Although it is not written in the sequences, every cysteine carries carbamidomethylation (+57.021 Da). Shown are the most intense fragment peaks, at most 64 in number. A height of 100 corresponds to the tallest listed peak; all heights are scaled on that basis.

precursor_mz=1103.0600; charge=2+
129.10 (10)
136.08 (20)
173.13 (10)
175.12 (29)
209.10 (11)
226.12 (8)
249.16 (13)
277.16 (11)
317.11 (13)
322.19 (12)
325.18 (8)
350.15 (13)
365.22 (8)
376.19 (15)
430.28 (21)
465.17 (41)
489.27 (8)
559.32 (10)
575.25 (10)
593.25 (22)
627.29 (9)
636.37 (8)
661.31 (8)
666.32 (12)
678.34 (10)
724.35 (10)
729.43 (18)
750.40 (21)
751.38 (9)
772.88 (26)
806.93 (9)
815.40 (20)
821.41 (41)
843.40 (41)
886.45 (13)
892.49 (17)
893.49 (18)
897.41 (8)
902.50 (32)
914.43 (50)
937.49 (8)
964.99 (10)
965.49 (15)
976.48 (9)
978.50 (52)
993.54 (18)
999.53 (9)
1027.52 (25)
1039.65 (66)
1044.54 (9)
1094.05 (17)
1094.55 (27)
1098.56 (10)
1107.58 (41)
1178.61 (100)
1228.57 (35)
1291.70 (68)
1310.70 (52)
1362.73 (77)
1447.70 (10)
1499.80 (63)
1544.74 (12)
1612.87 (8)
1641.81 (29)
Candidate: LYSNDIHAIANTYGIEAALR (99%)
Mods: none | Chemical formula: C98H153N27O31 | Monoisotopic mass: 2204.1226 Da | Precursor mass error: -7.8 ppm | Intensity explained: 58% | Backbone bonds with an ion: 13 of 19 | Protein match: DNA-directed RNA polymerase I subunit RPA1 (POLR1A, O95602) | Protein positions: 1600-1619 | Precursor neutral mass: 2204.105 Da | Residues the ladder does not order: L1-Y2, S3-D5, G14-I15, A17-L19
Fragment annotation:
imm. Y: 136.08
y1+: 175.12
int HA: 209.10
a2+: 249.16
b2+: 277.16
int SND: 317.11
int IHA: 322.19
y4+: 430.28
y5+: 559.32
b5-H2O+: 575.25
b5+: 593.25
y7+: 729.43
y14++: 750.40
b15-NH3++: 815.40
b7+: 843.40
a8+: 886.45
y8+: 892.49
y8+ isotope: 893.49
b8-NH3+: 897.41
b8+: 914.43
y18++: 964.99
y18++ isotope: 965.49
y9+: 993.54
b9+: 1027.52
prec-NH3++: 1094.55
b10+: 1098.56
y10+: 1107.58
y11+: 1178.61
y12+: 1291.70
y13+: 1362.73
y14+: 1499.80
y15+: 1612.87

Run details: Species sampled: Homo sapiens. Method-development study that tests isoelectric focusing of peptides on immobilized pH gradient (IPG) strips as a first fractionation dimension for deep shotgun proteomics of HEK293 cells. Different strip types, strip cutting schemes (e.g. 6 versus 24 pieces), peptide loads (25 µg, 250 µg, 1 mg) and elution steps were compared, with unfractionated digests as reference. Conditions of this sample: run type: fraction series; strain: HEK293; material: cells; dose: 250 µg peptide; fraction: 04. The proteins underwent trypsin digestion. The spectra were recorded with HCD fragmentation.